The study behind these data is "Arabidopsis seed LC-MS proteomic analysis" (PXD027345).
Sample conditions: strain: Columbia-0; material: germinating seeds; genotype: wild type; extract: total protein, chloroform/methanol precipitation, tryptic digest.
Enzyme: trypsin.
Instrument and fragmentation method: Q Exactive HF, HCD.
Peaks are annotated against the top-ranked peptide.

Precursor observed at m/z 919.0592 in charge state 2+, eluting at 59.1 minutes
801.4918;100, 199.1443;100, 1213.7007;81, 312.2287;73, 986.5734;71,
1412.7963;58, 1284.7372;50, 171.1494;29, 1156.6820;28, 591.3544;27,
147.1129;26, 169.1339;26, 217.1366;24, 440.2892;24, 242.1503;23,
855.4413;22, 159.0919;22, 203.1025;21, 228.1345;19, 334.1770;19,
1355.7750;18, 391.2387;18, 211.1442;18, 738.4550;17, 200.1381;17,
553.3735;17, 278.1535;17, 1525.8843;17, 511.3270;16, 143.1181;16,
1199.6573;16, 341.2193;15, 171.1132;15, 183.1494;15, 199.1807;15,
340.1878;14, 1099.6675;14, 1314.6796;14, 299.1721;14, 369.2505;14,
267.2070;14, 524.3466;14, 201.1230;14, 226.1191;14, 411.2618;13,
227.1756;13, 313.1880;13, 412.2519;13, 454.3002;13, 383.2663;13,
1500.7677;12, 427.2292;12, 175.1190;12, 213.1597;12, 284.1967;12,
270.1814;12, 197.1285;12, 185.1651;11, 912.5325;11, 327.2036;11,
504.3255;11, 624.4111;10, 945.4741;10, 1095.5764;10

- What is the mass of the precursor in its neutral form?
  In daltons, 1836.104, from (m/z − 1.00728) × 2.

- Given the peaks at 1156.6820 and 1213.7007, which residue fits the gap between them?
  Delta = 57.0187; match: glycine (G) (residue mass 57.0215).

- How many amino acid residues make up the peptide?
  The peptide is 19 residues long.

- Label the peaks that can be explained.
  147.1129 y1 +K, 278.1535 y2 +M, 391.2387 y3 +L, 504.3255 y4 +L, 591.3544 y5 +S, 801.4918 y7 +PL, 986.5734 y9 +GQ, 1099.6675 y10 +I, 1156.6820 y11 +G, 1213.7007 y12 +G, 1284.7372 y13 +A, 1355.7750 y14 +A, 1412.7963 y15 +G, 1525.8843 y16 +L, 199.1443 b2 +VV, 312.2287 b3 +I, 553.3735 b6 +LGA, 624.4111 b7 +A, 738.4550 b9 +GG, 912.5325 y8-NH3, 171.1494 a2, 143.1181 internal LG-CO, 171.1132 internal LG, 183.1494 internal PL-CO, 185.1651 internal VI-CO, 199.1807 internal IL-CO, 201.1230 internal LS, 211.1442 internal PL, 213.1597 internal VI, 226.1191 internal QP, 227.1756 internal IL, 228.1345 internal GGI, 242.1503 internal LGA, 284.1967 internal ILG, 299.1721 internal IGQ, 313.1880 internal LGAA, 383.2663 internal VILG, 411.2618 internal PLSL, 524.3466 internal PLSLL

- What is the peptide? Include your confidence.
  VVILGAAGGIGQPLSLLMK, 99%